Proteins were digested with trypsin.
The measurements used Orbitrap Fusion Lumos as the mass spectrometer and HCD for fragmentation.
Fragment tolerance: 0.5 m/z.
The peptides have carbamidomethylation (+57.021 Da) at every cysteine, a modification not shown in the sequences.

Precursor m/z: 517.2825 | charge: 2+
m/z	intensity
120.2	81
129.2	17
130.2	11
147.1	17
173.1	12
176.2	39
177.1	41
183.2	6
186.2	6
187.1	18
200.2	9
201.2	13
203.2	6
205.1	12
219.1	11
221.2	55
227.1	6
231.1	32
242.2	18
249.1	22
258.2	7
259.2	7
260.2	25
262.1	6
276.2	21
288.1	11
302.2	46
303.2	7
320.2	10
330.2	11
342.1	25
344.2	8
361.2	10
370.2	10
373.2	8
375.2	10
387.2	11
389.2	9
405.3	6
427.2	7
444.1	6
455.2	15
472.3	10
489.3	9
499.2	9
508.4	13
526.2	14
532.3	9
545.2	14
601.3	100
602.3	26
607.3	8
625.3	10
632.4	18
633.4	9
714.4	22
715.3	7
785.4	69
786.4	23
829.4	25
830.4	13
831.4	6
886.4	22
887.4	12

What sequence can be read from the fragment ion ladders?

From precursor m/z 517.2825 and charge 2+, the neutral mass comes to 1032.550 Da.

Starting from water plus a proton (19.018), the y series reads from the C-terminus:
y1 147.1: +128.1 = K/Q
y2 260.2: +113.1 = L/I
y3 375.2: +115.0 = D
y5 601.3: +226.1 = possibly E + P, or L/I + L/I
y6 714.4: +113.1 = L/I
y7 785.4: +71.0 = A
y8 886.4: +101.0 = T
What is left from the last y ion to MH+: 147.2 = F

The b ladder begins at 1.007 (a proton) and is read from the N-terminus:
b2 249.1: +248.1 = possibly F + T, or M(+15.99) + T
b3 320.2: +71.1 = A

Putting the steps together: FTAL[226.1 Da]DL(K/Q). This is not a full sequence. Mass does not tell L from I, so L stands for either.

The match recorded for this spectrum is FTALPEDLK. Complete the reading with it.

PE weighs 226.095, for the gap of 226.1.
The peptide's calculated mass is 1032.549 Da.

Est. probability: 0.99
Annotated peaks:
y1-H2O 129.2
y1 147.1
a2 221.2
b2-H2O 231.1
y2-H2O 242.2
b2 249.1
y2 260.2
b3-H2O 302.2
b3 320.2
y3 375.2
a4 405.3
precursor-H2O 2+ 508.4
y5 601.3
y5 M+1 602.3
y6 714.4
y6 M+1 715.3
y7 785.4
y7 M+1 786.4
y8 886.4